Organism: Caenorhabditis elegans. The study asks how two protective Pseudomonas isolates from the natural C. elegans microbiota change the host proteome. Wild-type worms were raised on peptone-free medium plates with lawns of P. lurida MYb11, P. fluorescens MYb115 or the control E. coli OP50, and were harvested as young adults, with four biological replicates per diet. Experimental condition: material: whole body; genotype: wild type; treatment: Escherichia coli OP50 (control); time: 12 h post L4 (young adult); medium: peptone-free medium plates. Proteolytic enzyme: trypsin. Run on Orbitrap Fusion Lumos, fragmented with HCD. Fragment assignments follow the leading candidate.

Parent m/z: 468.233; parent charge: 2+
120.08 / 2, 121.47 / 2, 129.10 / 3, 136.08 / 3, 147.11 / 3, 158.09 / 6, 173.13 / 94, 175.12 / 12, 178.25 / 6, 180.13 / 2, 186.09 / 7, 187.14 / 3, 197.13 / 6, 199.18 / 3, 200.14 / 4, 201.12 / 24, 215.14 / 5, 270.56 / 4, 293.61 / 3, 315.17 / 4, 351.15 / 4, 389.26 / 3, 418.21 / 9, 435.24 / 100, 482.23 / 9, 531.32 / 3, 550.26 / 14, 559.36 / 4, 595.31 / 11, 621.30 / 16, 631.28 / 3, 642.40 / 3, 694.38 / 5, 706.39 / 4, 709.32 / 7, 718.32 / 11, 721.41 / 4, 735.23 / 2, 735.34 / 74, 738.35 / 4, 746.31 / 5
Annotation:
m/z 175.12: y1
m/z 435.24: y3
m/z 550.26: y4
m/z 621.30: y5
m/z 735.34: y6
m/z 201.12: b2
m/z 315.17: b3
m/z 158.09: y1-NH3
m/z 418.21: y3-NH3
m/z 718.32: y6-NH3
m/z 173.13: a2
m/z 186.09: int NA
m/z 136.08: Imm-Y
Hits:
- SLNADPYR [99%]
Mods: none
Matched intensity: 77%
Cleavages seen: 5 of 7
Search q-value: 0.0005
From protein: Alanine--glyoxylate aminotransferase 2, mitochondrial (CELE_T09B4.8, O02158)
Taxon: Caenorhabditis elegans